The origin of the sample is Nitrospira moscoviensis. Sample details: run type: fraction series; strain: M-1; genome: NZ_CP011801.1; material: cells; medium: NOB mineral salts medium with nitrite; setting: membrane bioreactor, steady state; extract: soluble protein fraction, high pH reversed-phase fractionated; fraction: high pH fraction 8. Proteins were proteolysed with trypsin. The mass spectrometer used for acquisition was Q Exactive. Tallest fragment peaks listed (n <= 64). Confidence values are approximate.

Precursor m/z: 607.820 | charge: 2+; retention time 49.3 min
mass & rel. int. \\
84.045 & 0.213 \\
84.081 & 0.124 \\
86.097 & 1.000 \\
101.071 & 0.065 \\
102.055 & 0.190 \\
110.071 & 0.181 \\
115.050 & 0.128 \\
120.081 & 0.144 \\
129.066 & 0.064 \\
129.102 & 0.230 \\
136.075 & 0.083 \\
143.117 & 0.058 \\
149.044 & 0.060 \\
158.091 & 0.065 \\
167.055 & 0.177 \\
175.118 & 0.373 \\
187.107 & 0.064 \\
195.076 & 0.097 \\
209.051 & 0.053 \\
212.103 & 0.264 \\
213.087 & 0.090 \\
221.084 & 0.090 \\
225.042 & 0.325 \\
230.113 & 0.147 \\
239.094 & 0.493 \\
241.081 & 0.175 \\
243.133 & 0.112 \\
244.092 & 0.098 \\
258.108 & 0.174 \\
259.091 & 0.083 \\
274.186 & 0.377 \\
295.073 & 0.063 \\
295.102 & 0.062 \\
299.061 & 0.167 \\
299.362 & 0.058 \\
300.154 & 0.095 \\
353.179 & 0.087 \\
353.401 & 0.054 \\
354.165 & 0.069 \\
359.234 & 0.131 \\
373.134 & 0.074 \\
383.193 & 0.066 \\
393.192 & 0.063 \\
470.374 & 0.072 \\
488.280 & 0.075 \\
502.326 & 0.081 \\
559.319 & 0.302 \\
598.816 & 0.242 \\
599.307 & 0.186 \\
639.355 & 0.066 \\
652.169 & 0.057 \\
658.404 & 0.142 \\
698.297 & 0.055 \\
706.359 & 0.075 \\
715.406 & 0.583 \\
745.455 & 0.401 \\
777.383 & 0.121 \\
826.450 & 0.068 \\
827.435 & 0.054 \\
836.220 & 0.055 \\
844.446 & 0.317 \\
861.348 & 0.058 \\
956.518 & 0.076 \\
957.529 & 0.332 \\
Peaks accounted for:
175.118 y_1 +R
359.234 y_3 +LA
488.280 y_4 +E
559.319 y_5 +A
715.406 y_7 +GV
844.446 y_8 +E
957.529 y_9 +L
258.108 b_2 +QE
158.091 y_1-NH3
826.450 y_8-H2O
241.081 b_2-NH3
353.179 b_3-H2O
354.165 b_3-NH3
101.071 a_1
230.113 a_2
598.816 precursor-H2O++
599.307 precursor-NH3++
243.133 int(EL)
300.154 int(LEG)
84.045 immonium E-H2O
86.097 immonium L/I
102.055 immonium E
Assignment: QELEGVAELAR [high, 99%]
PTMs: none
Molecular formula: C51H87N15O19
Bond coverage: 7 of 10
Protein match: Aminotransferase (NITMOv2_4823, A0A0K2GJS5)
Species: Nitrospira moscoviensis
Neutral mass: 1213.625 Da
Order taken from the database: Q1-E2, G5-V6, L9-A10